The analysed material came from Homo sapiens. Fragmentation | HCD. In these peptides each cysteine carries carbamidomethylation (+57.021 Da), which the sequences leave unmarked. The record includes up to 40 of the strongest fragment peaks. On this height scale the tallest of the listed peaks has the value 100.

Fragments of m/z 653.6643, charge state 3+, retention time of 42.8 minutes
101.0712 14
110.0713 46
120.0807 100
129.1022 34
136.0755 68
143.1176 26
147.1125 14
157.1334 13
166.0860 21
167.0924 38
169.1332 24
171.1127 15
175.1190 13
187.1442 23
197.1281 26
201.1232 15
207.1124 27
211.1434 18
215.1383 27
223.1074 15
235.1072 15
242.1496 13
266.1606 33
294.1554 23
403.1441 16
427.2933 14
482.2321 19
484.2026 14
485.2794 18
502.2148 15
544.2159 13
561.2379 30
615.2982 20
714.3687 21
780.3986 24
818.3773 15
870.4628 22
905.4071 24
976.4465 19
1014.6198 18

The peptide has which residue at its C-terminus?
The residue is phenylalanine (F).

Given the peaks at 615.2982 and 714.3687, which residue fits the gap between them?
A difference of 99.0705 is observed; it matches valine (V), residue mass 99.0684.

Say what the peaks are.
immonium H: 110.07
immonium F: 120.08
int(GI-CO): 143.12
y1: 166.09
int(GI): 171.11
a2: 187.14
b2-H2O: 197.13
b2: 215.14
y2: 223.11
int(GIA): 242.15
int(TEGD): 403.14
y5-NH3: 544.22
y5: 561.24
b6: 615.30
b7: 714.37
y8: 818.38
b9: 870.46
y9: 905.41
y10: 976.45

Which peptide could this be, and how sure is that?
* ITEGDVVVGIASSGLHSNGF 0.99

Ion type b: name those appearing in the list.
b2, b6, b7 and b9.

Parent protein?
Trifunctional purine biosynthetic protein adenosine-3 (GART, P22102), residues 605 to 624.

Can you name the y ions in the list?
y1, y2, y5, y8, y9 and y10.

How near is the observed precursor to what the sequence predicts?
The calculated m/z equals 653.6654; accordingly, the error equals -1.8 ppm.